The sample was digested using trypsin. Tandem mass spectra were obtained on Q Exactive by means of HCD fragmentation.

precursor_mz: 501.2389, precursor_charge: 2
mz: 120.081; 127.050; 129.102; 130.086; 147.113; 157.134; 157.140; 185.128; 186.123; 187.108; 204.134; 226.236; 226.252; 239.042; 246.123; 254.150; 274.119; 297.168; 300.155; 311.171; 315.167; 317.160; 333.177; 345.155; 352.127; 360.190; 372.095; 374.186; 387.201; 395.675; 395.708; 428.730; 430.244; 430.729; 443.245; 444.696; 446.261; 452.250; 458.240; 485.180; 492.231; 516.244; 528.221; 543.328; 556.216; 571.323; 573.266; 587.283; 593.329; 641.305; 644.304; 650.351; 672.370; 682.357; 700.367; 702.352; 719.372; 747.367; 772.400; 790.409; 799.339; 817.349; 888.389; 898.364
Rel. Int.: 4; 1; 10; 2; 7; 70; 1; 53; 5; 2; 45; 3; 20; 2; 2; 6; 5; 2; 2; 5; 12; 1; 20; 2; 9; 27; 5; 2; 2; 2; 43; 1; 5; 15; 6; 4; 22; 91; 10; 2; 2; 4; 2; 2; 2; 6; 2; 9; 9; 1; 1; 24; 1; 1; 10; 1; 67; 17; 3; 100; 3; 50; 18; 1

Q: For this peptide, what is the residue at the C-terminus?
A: Lysine, i.e. K.

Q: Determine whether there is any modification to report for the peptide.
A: Yes: phosphorylation on S3.

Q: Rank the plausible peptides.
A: LAS(ph)GFLEGK [0.99]

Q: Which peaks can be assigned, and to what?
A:
y1+: 147.11
y2+: 204.13
y3+: 333.18
y4+: 446.26
y5+: 593.33
y5++: 297.17
y6+: 650.35
y7+: 817.35
y8+: 888.39
y8++: 444.70
b2+: 185.13
b3+: 352.13
b5+: 556.22
y1-H2O+: 129.10
y1-NH3+: 130.09
y2-H2O+: 186.12
y2-NH3+: 187.11
y3-H2O+: 315.17
y7-H3PO4+: 719.37
y7-H2O+: 799.34
y7-H3PO4++: 360.19
y8-H3PO4+: 790.41
y8-H3PO4++: 395.71
b3-H3PO4+: 254.15
b4-H3PO4+: 311.17
b5-H3PO4+: 458.24
b6-H3PO4+: 571.32
b7-H3PO4+: 700.37
a2+: 157.13
a5+: 528.22
precursor-H3PO4++: 452.25
precursor-H2O++: 492.23
AS(ph) internal: 239.04
LEG internal: 300.16
S(ph)GF internal: 372.10
S(ph)GFL internal: 485.18
immonium F: 120.08

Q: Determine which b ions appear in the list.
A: b2, b3 and b5.